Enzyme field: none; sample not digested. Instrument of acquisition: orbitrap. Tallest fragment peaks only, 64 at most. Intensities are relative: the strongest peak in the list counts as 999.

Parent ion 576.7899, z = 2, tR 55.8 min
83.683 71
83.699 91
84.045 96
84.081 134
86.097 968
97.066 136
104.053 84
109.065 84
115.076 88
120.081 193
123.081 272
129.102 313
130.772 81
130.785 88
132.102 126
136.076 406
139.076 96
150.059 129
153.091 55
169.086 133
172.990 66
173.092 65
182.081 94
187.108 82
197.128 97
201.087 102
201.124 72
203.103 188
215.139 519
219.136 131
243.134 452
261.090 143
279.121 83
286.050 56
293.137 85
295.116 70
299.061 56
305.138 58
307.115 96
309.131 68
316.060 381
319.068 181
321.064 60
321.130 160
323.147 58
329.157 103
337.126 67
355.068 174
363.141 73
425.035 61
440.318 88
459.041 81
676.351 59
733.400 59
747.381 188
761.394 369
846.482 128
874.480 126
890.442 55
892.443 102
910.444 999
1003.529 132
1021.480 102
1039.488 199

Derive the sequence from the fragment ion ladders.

Precursor m/z 576.7899, charge 2+, neutral mass 1151.565 Da.

The y ions, taken from the C-terminus, build up from water plus a proton (19.018):
y1 150.059: +131.041 = M
y? 676.351: +526.292 = an unread stretch
y? 747.381: +71.030 = A
y? 910.444: +163.063 = Y
y? 1039.488: +129.044 = E
Step from the final y ion to the whole peptide (MH+): 113.08 = L/I

Here is the b series, read from the N-terminus and starting from a proton (1.007):
b2 243.134: +242.127 = possibly E + L/I, or K + N (order not shown)
b? 761.394: +518.260 = an unread stretch
b? 874.480: +113.086 = L/I
b? 1003.529: +129.049 = E
Subtract the last b ion from the whole peptide (MH+, less water): 131.03 = M

Joining the ladders at b 761.394 and y 676.351: 284.17 = possibly Q + R (order not shown)

Together the steps give LEYA(284.17 Da)LEM, with each open stretch written as its mass. L = Leu or Ile.

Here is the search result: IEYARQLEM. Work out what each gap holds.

- RQ: calculated 284.160, observed 284.17
Calculated mass 1151.564 Da; observed 1151.565 Da.

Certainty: 0.99
Interpreted peaks: y1 +M = 150.059; y5 = 676.351; y6 +A = 747.381; y7 +Y = 910.444; y8 +E = 1039.488; b2 +IE = 243.134; b6 = 761.394; b7 +L = 874.480; b8 +E = 1003.529; y2-H2O = 261.090; y7-H2O = 892.443; y8-H2O = 1021.480; a2 = 215.139; a6 = 733.400; a7 = 846.482; Imm-E-H2O = 84.045; Imm-L/I = 86.097; Imm-M = 104.053; Imm-Y = 136.076